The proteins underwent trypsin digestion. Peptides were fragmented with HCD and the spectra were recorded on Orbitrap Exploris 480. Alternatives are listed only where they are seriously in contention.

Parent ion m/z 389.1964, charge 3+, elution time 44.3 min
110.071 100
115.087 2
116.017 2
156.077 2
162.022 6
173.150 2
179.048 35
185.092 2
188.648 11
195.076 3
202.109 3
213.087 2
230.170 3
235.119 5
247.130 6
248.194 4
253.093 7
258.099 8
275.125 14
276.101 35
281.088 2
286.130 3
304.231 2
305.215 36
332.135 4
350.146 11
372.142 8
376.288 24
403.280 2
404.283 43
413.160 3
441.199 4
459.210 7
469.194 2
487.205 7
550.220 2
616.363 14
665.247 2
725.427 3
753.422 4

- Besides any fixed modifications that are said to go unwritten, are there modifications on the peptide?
  Yes. Modification(s): a TMTpro tag on the N-terminus and carbamidomethylation on C7.

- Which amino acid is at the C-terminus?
  C, that is, cysteine.

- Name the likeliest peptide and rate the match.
  * (+304.21)-VPDHHPC(+57.02) [99%]

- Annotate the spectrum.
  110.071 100 H immonium
115.087 2 unassigned
116.017 2 unassigned
156.077 2 unassigned
162.022 6 unassigned
173.150 2 unassigned
179.048 35 y1
185.092 2 int(PD-CO)
188.648 11 unassigned
195.076 3 unassigned
202.109 3 unassigned
213.087 2 int(PD)
230.170 3 unassigned
235.119 5 int(HP)
247.130 6 int(HH-CO)
248.194 4 unassigned
253.093 7 int(DH)
258.099 8 unassigned
275.125 14 int(HH)
276.101 35 y2
281.088 2 unassigned
286.130 3 unassigned
304.231 2 unassigned
305.215 36 intact tag
332.135 4 unassigned
350.146 11 int(PDH)
372.142 8 unassigned
376.288 24 a1
403.280 2 unassigned
404.283 43 b1
413.160 3 y3
441.199 4 unassigned
459.210 7 unassigned
469.194 2 unassigned
487.205 7 int(PDHH)
550.220 2 y4
616.363 14 b3
665.247 2 y5
725.427 3 a4
753.422 4 b4

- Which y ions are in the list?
  y1, y2, y3, y4 and y5.

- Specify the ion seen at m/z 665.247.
  At m/z 665.247 the ion is y5, which denotes the last 5 residues (DHHPC), charge 1+.